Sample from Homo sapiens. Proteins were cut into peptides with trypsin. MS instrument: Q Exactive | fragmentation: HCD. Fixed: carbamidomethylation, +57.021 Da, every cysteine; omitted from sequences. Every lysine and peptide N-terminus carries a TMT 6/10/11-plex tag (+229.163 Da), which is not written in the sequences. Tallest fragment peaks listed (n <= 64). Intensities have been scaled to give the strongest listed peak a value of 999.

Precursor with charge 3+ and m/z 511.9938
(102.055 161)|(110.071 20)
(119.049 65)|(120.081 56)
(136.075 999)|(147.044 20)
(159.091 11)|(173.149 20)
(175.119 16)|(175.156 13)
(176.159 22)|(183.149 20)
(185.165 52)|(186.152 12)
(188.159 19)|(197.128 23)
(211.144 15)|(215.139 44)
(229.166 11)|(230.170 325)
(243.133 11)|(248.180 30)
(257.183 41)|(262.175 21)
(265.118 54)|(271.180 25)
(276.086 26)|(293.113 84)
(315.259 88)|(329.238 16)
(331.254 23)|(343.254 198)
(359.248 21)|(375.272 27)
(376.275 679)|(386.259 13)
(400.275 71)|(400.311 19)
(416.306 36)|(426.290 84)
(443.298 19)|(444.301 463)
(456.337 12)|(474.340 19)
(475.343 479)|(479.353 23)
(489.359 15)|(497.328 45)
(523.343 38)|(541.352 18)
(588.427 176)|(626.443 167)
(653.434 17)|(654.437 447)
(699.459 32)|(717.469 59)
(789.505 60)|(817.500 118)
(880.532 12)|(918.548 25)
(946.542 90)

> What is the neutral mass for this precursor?
Subtract 1.00728 from the m/z and multiply the result by 3: 1532.960 Da.

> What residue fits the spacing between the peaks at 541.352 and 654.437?
The residue mass of leucine or isoleucine (L/I) is 113.084, which matches the gap of 113.085.

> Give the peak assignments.
| m/z | ion |
|---|---|
| 102.055 | Imm-E |
| 136.075 | Imm-Y |
| 183.149 | int PL-CO |
| 211.144 | int PL |
| 215.139 | int EL-CO |
| 230.170 | tag ion |
| 243.133 | int EL |
| 265.118 | int YE-CO |
| 293.113 | int YE |
| 315.259 | a1 |
| 343.254 | b1 |
| 359.248 | y1-NH3 |
| 376.275 | y1 |
| 416.306 | a2 |
| 426.290 | b2-H2O |
| 444.301 | b2 |
| 475.343 | y2 |
| 523.343 | b3-H2O |
| 541.352 | b3 |
| 588.427 | y3 |
| 626.443 | a4 |
| 654.437 | b4 |
| 699.459 | y4-H2O |
| 717.469 | y4 |
| 789.505 | a5 |
| 817.500 | b5 |
| 880.532 | y5 |
| 918.548 | a6 |
| 946.542 | b6 |

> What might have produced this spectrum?
LTPLYELVK
Chance of being right: 99%

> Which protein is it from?
Complement component C7 (C7, P10643), residues 421 to 429.

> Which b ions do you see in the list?
b1, b2, b3, b4, b5 and b6.

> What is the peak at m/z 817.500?
Peak at m/z 817.500, assigned b5: the first 5 residues (LTPLY), charge 1+.